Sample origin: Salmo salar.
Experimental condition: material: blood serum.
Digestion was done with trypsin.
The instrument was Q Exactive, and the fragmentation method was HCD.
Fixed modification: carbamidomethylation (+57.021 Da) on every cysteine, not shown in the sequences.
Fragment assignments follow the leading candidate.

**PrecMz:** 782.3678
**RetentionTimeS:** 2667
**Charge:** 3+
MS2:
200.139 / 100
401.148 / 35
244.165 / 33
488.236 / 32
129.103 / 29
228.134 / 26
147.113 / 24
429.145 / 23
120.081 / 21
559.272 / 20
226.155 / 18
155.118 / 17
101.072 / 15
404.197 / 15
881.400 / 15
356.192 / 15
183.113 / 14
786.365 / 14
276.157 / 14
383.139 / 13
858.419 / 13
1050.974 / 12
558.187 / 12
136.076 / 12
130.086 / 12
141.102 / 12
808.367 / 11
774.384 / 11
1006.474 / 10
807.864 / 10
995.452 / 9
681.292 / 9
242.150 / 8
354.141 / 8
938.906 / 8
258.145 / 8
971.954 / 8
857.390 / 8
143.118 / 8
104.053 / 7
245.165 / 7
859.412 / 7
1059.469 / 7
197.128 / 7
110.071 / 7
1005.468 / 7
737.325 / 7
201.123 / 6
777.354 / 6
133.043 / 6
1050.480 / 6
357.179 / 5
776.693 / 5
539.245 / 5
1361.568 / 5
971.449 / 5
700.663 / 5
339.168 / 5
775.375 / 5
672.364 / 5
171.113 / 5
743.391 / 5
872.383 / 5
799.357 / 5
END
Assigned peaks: y1 +K 147.113, y2 +P 244.165, y3 +C 404.197, y7 774.384, y12 1361.568, y12^2+ 681.292, y15^2+ +PGV 807.864, y16^2+ +F 881.400, y17^2+ +D 938.906, y18^2+ +L 995.452, y19^2+ +Q 1059.469, b2 +NI 228.134, b3 +Q 356.192, b14^2+ 786.365, b16^2+ +AA 857.390, b18^2+ +VE 971.449, y1-H2O 129.103, y1-NH3 130.086, y2-H2O 226.155, y15-NH3^2+ 799.357, y16-H2O^2+ 872.383, y19-H2O^2+ 1050.480, y19-NH3^2+ 1050.974, b3-NH3 339.168, b14-H2O^2+ 777.354, a2 200.139, precursor-NH3^3+ 776.693, int(AV-CO) 143.118, int(AV) 171.113, int(VP) 197.128, int(IQ) 242.150, int(QLD) 357.179, immonium Q 101.072, immonium H 110.071, immonium F 120.081, immonium C(cam) 133.043, y15^2+ 13C 808.367, b18^2+ 13C 971.954
Call: NIQLDFPGVPSHLDAAVECPK with a calcium ion in place of two protons (+37.947 Da); the site is not settled, probable
Species: Salmo salar